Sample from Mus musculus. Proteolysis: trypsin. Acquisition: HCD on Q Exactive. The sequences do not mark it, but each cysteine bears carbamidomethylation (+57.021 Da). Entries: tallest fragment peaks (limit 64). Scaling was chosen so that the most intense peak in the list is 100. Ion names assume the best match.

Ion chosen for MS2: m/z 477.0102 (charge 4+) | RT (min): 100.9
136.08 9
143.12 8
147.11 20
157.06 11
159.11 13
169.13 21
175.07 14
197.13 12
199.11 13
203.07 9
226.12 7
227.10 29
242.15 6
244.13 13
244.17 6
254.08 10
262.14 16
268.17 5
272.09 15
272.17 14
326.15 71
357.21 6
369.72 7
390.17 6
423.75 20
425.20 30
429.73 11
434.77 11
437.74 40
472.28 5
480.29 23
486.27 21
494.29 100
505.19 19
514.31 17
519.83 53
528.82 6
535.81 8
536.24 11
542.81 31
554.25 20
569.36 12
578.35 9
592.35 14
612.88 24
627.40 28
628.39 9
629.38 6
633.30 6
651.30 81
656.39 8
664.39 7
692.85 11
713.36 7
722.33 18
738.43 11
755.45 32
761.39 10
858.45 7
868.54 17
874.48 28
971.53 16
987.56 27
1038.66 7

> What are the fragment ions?
ion	m/z
y1	147.11
y2	262.14
y3	425.20
y4	554.25
y5	651.30
y5++	326.15
y6	722.33
b6	761.39
b7	874.48
b7++	437.74
b8	987.56
b8++	494.29
b9++	542.81
b10++	592.35
y2-H2O	244.13
y4-H2O	536.24
y5-H2O	633.30
y12-H2O++	692.85
int PV-CO	169.13
int PV	197.13
int PE-CO	199.11
int PE	227.10
int PVA	268.17
int PEY	390.17
int PEYD	505.19
imm(Y)	136.08

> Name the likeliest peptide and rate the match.
KFAREEIIPVAPEYDK
Probability correct: 99%

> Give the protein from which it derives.
Medium-chain specific acyl-CoA dehydrogenase, mitochondrial (Acadm, P45952), residues 54 to 69.

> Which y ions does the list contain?
y1, y2, y3, y4, y5 and y6.